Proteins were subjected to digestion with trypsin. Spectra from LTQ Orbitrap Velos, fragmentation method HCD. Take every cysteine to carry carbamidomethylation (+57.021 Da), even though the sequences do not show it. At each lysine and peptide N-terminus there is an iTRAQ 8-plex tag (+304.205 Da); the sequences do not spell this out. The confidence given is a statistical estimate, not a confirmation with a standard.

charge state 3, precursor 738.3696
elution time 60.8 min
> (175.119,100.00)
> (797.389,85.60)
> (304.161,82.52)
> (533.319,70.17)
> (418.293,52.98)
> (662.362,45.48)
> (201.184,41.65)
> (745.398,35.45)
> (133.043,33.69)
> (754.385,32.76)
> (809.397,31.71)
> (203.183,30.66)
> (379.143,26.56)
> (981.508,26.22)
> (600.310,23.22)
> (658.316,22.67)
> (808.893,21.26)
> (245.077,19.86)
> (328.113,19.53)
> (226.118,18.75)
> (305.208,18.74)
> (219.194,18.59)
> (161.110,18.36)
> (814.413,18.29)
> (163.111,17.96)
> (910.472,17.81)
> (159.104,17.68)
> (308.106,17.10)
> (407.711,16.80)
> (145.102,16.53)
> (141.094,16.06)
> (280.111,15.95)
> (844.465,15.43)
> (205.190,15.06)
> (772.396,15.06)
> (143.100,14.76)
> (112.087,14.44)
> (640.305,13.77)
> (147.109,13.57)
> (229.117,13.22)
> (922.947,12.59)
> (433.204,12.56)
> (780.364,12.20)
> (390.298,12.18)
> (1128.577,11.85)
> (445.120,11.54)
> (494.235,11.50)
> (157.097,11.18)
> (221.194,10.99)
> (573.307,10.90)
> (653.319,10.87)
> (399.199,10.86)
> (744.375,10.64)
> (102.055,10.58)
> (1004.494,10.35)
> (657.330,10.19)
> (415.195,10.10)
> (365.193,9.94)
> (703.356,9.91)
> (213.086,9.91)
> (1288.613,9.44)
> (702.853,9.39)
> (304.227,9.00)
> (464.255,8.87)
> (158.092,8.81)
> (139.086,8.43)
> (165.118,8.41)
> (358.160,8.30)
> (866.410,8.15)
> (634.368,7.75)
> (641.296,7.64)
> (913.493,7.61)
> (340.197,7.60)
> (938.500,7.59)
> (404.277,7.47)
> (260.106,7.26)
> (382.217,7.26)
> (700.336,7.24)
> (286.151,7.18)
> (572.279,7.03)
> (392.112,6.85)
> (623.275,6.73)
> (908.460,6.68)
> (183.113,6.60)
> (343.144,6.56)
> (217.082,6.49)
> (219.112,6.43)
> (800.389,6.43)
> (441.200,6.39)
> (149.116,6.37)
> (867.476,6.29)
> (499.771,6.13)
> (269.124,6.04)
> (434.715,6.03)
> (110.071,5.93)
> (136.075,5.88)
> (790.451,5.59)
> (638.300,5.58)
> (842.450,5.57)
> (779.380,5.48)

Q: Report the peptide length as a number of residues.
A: Its length is 15 residues.

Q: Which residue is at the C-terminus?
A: R, arginine.

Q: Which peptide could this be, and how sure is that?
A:
1. IDEM[Oxidation]VCFALPQREER - very high, 99%

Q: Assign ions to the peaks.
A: 102.055 immonium E, 112.087 immonium R-NH3, 133.043 immonium C(cam), 158.092 y1-NH3, 175.119 y1, 217.082 internal DE-CO, 219.112 internal FA, 226.118 internal PQ, 245.077 internal DE, 260.106 internal VC, 280.111 internal CF-CO, 286.151 y2-H2O, 304.161 y2, 305.208 whole tag, 308.106 internal CF, 379.143 internal CFA, 382.217 internal PQR, 390.298 a1, 392.112 internal DEM[Oxidation], 399.199 y6-NH3^2+, 407.711 y6^2+, 415.195 y3-H2O, 418.293 b1, 433.204 y3, 464.255 y7^2+, 499.771 y8^2+, 533.319 b2, 572.279 y4-NH3, 573.307 y9^2+, 634.368 a3, 640.305 internal PQREE, 653.319 y10^2+, 662.362 b3, 700.336 y5-NH3, 702.853 y11^2+, 703.356 y11^2+ 13C, 745.398 b4-CH4SO, 797.389 y6-NH3, 809.397 b4, 814.413 y6, 844.465 b5-CH4SO, 908.460 b5, 910.472 y7-NH3, 981.508 y8-NH3, 1004.494 b6-CH4SO, 1128.577 y9-NH3, 1288.613 y10-NH3

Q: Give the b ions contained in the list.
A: b1, b2, b3, b4 and b5.

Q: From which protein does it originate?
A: ATPase family AAA domain-containing protein 3A (Atad3a, Q3KRE0, Rattus norvegicus), residues 466 to 480.

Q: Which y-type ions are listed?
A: y1, y2, y3, y6, y7, y8, y9, y10 and y11.

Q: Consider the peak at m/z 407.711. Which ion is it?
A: The annotation at m/z 407.711 is y6^2+, which stands for the last 6 residues (PQREER), charge 2+.